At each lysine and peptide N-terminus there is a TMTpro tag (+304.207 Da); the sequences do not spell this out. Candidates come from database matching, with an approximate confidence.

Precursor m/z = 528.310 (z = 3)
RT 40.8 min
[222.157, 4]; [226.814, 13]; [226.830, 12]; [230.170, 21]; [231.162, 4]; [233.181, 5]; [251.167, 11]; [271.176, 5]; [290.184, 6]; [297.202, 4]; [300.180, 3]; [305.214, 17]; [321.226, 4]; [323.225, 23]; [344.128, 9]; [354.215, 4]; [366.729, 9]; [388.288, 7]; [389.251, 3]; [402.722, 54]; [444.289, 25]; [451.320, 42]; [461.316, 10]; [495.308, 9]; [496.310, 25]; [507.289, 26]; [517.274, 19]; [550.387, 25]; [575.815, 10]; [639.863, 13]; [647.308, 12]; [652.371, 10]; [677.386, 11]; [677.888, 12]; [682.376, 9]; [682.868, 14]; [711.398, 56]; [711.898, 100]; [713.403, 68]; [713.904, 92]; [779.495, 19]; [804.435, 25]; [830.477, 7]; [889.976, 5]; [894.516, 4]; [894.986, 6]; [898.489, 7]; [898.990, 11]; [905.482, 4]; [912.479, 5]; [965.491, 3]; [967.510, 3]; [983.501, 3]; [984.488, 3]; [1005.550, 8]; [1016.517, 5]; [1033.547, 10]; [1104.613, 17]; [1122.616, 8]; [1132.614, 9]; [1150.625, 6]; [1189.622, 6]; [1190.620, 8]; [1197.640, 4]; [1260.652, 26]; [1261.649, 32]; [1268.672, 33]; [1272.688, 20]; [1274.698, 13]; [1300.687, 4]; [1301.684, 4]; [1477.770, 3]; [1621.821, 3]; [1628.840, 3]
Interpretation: RPMDTQVK 0.98
Calculated mass: 1581.9158 Da
Bonds covered: 6 of 7
Protein: N-methylhydantoinase B (hyuB, Q6MP11)
Residues: 93-100
Protein's organism: Bdellovibrio bacteriovorus
Residues the ladder does not order: P2-M3
Interpreted peaks:
  451.320 y1+
  550.387 y2+
  779.495 y4+
  894.516 y5+
  1122.616 y7+
  461.316 b1+
  231.162 b1++
  804.435 b4+
  402.722 b4++
  905.482 b5+
  1033.547 b6+
  517.274 b6++
  1132.614 b7+
  1104.613 y7-H2O+
  271.176 b2-NH3++
  1016.517 b6-NH3+
  1005.550 a6+
  344.128 internal PMD
  305.214 cleaved tag

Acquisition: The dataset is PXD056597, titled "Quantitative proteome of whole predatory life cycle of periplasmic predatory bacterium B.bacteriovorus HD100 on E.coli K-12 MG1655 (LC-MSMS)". Species of origin: Bdellovibrio bacteriovorus HD100. Conditions of this sample: strain: HD100 and K-12 MG1655; material: cell pellet; genotype: wild type; medium: Ca/HEPES buffer. The peptides come from proteins digested with trypsin. Spectrometer: Orbitrap Fusion Lumos.